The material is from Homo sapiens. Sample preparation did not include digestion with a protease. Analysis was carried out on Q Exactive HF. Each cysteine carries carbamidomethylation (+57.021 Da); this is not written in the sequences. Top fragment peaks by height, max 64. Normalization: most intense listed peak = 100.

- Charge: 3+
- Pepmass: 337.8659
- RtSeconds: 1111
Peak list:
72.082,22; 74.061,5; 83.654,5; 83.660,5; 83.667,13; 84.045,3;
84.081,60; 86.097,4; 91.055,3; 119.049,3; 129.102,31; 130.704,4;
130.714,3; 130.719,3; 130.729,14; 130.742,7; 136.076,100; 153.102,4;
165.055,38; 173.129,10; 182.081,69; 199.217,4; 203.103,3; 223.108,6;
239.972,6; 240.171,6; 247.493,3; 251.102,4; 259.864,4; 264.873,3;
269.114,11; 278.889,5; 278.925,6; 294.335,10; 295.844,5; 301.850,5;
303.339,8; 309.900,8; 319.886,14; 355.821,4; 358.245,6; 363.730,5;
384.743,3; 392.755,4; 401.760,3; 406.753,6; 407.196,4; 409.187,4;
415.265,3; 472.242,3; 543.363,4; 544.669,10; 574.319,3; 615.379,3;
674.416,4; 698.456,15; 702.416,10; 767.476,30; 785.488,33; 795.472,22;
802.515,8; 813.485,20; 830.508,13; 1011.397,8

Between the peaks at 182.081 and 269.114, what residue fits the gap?
That is a gap of 87.033, so it matches serine (S) (residue mass 87.032).

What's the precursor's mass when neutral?
From (m/z − 1.00728) × 3 we get 1010.576 Da.

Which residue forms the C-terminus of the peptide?
Residue: tyrosine (Y).

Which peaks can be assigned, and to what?
72.082 V immonium | 74.061 T immonium | 84.081 K-NH3 immonium | 129.102 b2++ | 136.076 Y immonium | 182.081 y1 | 240.171 b2-NH3 | 251.102 y2-H2O | 269.114 y2 | 358.245 b3 | 363.730 b7-NH3++ | 406.753 b8-H2O++ | 415.265 b4 | 543.363 b5 | 802.515 a8 | 813.485 b8-NH3 | 830.508 b8

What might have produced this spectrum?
{"KKTGKTVSY": "confident, 99%"}

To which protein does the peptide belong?
Copper transport protein ATOX1 (ATOX1, O00244), residues 56 to 64.

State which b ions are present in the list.
b2, b3, b4, b5 and b8.

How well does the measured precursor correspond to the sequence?
Theory gives m/z 337.8660; the error is then -0.2 ppm.

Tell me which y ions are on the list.
y1 and y2.